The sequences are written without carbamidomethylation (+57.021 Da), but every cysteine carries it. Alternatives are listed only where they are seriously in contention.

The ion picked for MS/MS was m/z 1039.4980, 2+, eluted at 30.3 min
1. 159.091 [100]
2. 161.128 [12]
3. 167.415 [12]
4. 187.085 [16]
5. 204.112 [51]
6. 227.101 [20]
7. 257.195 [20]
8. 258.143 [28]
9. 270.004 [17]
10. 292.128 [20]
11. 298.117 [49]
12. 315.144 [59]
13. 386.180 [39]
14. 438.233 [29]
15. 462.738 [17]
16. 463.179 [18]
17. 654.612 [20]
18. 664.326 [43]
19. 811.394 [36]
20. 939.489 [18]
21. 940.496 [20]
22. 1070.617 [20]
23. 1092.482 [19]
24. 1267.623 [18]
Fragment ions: {"y3": 438.233, "y5": 664.326, "y6": 811.394, "y7": 939.489, "b2": 315.144, "b3": 386.180, "y2-NH3": 258.143, "b2-NH3": 298.117, "internal PE": 227.101, "internal KK": 257.195, "internal YQ": 292.128, "internal AFDE": 463.179, "immonium W": 159.091, "y7 M+1": 940.496}
Shortlist:
* WQAAFDEYKKFPEYQK [90%]
Chemical formula: C100H136N22O27
Precursor mass error: -6.3 ppm
Matched intensity: 71%
Backbone bonds with an ion: 6 of 15
Observed mass: 2076.981 Da
Residues whose order the peaks leave open: W1-Q2, A4-K9, P12-E13, Y14-K16

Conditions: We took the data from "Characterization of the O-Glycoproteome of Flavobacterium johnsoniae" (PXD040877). Sample source (organism): Flavobacterium johnsoniae UW101. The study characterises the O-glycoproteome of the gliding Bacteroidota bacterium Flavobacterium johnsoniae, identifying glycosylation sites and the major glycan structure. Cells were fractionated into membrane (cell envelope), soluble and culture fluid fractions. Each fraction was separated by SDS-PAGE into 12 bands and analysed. Conditions of this sample: strain: UW101; material: soluble fraction; extract: SDS-PAGE gel bands, trypsin digest. Protein cleavage by trypsin. The mass spectrometer was Orbitrap Fusion Lumos.